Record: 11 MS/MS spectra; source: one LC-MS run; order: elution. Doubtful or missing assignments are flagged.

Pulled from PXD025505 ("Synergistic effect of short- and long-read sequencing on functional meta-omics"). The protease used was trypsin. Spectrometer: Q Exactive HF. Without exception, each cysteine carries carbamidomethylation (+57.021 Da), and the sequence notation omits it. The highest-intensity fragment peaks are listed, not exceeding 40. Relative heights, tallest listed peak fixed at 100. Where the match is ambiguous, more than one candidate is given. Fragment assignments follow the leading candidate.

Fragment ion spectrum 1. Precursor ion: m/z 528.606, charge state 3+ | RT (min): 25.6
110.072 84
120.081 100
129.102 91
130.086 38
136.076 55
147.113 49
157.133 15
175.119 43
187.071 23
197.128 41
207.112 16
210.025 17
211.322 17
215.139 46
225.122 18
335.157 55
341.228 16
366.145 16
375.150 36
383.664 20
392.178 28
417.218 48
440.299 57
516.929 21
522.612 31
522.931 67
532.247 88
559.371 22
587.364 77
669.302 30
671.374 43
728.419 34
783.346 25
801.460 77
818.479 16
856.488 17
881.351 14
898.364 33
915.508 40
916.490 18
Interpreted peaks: {"y1": 175.12, "y3": 417.22, "y4": 532.25, "y5": 669.30, "y5(2+)": 335.16, "y6": 783.35, "y6(2+)": 392.18, "y7": 898.36, "b3": 341.23, "b4": 440.30, "b5": 587.36, "b7": 801.46, "b8": 915.51, "y6-17(2+)": 383.66, "y7-17": 881.35, "a5": 559.37, "prec-17(3+)": 522.93, "immonium H": 110.07, "immonium F": 120.08}
Leading candidate: RALVFVDNHDNQR
P(correct): 99%
Modified residues: none; Calculated monoisotopic mass: 1582.7964 Da; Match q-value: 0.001

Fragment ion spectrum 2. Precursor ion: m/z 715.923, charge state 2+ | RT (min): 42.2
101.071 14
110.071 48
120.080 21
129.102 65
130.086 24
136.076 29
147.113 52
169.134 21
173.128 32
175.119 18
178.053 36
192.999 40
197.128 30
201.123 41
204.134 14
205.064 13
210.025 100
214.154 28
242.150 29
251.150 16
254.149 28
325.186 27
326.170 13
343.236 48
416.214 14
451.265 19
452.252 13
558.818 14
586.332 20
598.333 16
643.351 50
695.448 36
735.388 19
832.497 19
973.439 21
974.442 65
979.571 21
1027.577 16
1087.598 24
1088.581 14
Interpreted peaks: {"y1": 147.11, "y3": 343.24, "y7": 695.45, "y8": 832.50, "y9": 979.57, "y10(2+)": 558.82, "b2": 201.12, "b4": 451.27, "b5": 598.33, "b6": 735.39, "b8(2+)": 452.25, "b10": 1087.60, "y1-18": 129.10, "y1-17": 130.09, "a2": 173.13, "immonium H": 110.07, "immonium F": 120.08}
Leading candidate: TVLHFHPALAPVK at M+1
P(correct): 99%
Modified residues: none; Calculated monoisotopic mass: 1428.8242 Da; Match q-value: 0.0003

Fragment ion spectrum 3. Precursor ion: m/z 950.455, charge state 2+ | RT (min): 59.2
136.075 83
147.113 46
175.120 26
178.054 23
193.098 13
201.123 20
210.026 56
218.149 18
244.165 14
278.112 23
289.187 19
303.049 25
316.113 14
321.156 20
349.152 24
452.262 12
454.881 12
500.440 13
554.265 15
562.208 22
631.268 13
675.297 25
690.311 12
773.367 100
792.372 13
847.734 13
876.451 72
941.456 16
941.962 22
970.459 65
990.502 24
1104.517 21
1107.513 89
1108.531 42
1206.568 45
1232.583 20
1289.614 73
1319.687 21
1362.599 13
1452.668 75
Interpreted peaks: {"y1": 147.11, "y2": 218.15, "y3": 289.19, "y9": 970.46, "y10": 1107.51, "y10(2+)": 554.27, "y11": 1206.57, "y12": 1319.69, "b3": 316.11, "b7": 792.37, "y2-17": 201.12, "b5-18": 562.21, "b6-18": 675.30, "int ANY": 349.15, "immonium Y": 136.08}
Leading candidate: EADYTIVHGFEANYAAK at M+1
P(correct): 99%
Modified residues: none; Calculated monoisotopic mass: 1897.8846 Da; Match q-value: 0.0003

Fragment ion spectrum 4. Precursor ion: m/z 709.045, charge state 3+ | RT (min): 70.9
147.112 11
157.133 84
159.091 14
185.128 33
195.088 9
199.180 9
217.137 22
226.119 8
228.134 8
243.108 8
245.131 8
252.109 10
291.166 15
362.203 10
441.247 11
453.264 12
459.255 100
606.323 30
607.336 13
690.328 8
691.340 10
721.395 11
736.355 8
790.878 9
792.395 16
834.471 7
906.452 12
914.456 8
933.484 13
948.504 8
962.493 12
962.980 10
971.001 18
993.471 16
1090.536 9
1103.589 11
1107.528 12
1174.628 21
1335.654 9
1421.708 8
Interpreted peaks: {"y1": 147.11, "y3": 291.17, "y4": 362.20, "y5": 459.26, "y6": 606.32, "y7": 792.40, "y8": 906.45, "y9": 993.47, "y10": 1107.53, "y13(2+)": 736.36, "y16(2+)": 914.46, "y17(2+)": 971.00, "b2": 185.13, "b8(2+)": 453.26, "y5-18": 441.25, "y17-17(2+)": 962.49, "a2": 157.13, "int PAG": 226.12, "int NL": 228.13, "int HN": 252.11, "immonium W": 159.09}
Leading candidate: AILDKLHNLNSNWFPAGSK
P(correct): 99%
Modified residues: none; Calculated monoisotopic mass: 2124.1116 Da; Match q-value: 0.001

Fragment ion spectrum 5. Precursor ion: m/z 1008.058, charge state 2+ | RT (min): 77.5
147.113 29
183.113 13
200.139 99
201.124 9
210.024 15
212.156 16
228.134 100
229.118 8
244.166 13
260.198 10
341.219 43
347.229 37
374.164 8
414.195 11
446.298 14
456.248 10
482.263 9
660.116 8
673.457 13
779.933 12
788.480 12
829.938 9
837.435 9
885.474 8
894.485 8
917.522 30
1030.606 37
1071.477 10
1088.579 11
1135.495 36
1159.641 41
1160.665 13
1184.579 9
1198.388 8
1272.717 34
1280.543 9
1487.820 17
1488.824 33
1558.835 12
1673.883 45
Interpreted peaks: {"y1": 147.11, "y2": 260.20, "y3": 347.23, "y4": 446.30, "y6": 673.46, "y7": 788.48, "y8": 917.52, "y9": 1030.61, "y10": 1159.64, "y11": 1272.72, "y13": 1487.82, "y14": 1558.84, "y14(2+)": 779.93, "y15": 1673.88, "y15(2+)": 837.44, "b2": 228.13, "b3": 341.22, "b4": 456.25, "y16-17(2+)": 885.47, "a2": 200.14, "int SI-18": 183.11, "int SI": 201.12, "int ID": 229.12, "y13 iso1": 1488.82}
Leading candidate: NLIDASQLELEDKVVSIK at M+1
P(correct): 99%
Modified residues: none; Calculated monoisotopic mass: 2013.0994 Da; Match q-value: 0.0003

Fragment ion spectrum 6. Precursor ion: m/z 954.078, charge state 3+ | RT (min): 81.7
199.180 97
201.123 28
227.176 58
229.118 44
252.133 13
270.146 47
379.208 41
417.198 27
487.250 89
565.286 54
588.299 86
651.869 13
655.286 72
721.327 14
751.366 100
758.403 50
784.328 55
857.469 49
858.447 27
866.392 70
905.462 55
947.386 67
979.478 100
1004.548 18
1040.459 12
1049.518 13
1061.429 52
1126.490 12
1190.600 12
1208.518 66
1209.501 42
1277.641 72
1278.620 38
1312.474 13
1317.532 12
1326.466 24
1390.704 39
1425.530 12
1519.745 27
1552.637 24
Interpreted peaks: {"y6": 655.29, "y7": 784.33, "y8": 947.39, "y9": 1061.43, "y10": 1208.52, "b2": 227.18, "b14": 1552.64, "y2-17": 201.12, "a2": 199.18}
Leading candidate: LLIGDDEHGWDDEGVFNYEGGCYAK at M+1
P(correct): 90%
Modified residues: only the fixed ones; Calculated monoisotopic mass: 2858.2130 Da; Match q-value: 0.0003

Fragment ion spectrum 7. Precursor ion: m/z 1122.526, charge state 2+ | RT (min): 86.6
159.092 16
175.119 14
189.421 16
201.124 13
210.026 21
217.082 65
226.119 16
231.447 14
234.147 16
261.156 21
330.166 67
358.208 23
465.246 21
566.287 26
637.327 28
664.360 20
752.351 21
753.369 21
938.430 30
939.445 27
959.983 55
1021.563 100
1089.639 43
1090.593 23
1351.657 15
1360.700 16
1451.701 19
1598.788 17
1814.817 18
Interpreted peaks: {"y2": 261.16, "y4": 465.25, "y5": 566.29, "y6": 637.33, "y7": 752.35, "y8": 938.43, "b2": 217.08, "b3": 330.17, "immonium W": 159.09}
Leading candidate: SELVDTM(+15.99)VNDALWDATGFNK at M+2
P(correct): 90%
Modified residues: oxidation on M7; Calculated monoisotopic mass: 2241.0260 Da; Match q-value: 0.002

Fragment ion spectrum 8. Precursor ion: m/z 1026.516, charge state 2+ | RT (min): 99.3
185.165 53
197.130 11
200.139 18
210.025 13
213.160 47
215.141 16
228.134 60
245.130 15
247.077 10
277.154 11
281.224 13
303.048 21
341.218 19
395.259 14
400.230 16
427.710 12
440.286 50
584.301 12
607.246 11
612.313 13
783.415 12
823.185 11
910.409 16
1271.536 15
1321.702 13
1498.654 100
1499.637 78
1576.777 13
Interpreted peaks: {"y8": 910.41, "y14": 1498.65, "b2": 213.16, "b4": 440.29, "a2": 185.17, "int LNI": 341.22}
Leading candidate: IVLNIPMMSAAMDTVTESK at M+1
P(correct): 60%
Not ruled out: anything else - 40%

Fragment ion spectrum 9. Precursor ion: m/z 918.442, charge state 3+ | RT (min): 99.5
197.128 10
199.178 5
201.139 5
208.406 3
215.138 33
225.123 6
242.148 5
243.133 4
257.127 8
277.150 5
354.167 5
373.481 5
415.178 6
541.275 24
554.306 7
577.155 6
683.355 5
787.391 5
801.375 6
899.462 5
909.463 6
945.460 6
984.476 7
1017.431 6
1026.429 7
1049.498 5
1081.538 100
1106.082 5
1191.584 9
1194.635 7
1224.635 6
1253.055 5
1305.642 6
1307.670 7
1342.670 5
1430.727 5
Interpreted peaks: {"y4": 554.31, "y5": 683.36, "y8": 984.48, "y9": 1081.54, "y9(2+)": 541.28, "y10": 1194.64, "b2": 243.13, "y7-18": 909.46, "b2-18": 225.12, "b3-18": 354.17, "a2": 215.14}
Leading candidate: EIEVDAVCDGEDILIPGIMEHIER at M+1
P(correct): 90%
Modified residues: only the fixed ones; Calculated monoisotopic mass: 2751.3095 Da; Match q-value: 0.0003

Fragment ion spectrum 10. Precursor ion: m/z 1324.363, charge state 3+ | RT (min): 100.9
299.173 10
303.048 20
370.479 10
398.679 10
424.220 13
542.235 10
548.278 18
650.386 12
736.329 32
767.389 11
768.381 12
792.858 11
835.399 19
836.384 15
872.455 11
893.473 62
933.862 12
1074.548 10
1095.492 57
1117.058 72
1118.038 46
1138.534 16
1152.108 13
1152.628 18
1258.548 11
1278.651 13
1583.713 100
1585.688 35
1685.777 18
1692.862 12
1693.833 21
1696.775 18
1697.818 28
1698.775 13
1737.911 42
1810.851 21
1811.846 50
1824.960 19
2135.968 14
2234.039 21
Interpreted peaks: {"y9": 1095.49, "y10": 1258.55, "y13": 1583.71, "y14": 1696.78, "y20(2+)": 1117.06, "b3": 299.17, "b9-18": 893.47, "int PPAGT": 424.22}
Leading candidate: LANPVSLTDKIQLACLPPAGTILPNNYPCYVTGWGR at M+1
P(correct): 55%
Not ruled out: anything else - 45%

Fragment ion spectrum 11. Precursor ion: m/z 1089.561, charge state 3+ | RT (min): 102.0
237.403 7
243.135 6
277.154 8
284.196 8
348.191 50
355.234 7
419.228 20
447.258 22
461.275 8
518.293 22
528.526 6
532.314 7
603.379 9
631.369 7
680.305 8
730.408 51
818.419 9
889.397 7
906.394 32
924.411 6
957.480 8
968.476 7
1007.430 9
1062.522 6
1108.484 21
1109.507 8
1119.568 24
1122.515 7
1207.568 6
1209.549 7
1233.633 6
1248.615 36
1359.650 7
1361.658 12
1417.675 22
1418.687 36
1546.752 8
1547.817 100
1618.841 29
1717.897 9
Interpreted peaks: {"y6": 680.31, "y8": 906.39, "y9": 1007.43, "y10": 1108.48, "y11": 1207.57, "y13": 1417.68, "b4": 419.23, "b5": 532.31, "b6": 631.37, "a6": 603.38, "y13 iso1": 1418.69}
Leading candidate: FTIGIVDDVTNLSLETGAPIVTTPEGTTNCK at M+3
P(correct): 85%
Not ruled out: FTIGIVDDVTN(+0.98)LSLETGAPIVTTPEGTTNCK at M+2 - 5%
Modified residues: only the fixed ones; Calculated monoisotopic mass: 3262.6279 Da; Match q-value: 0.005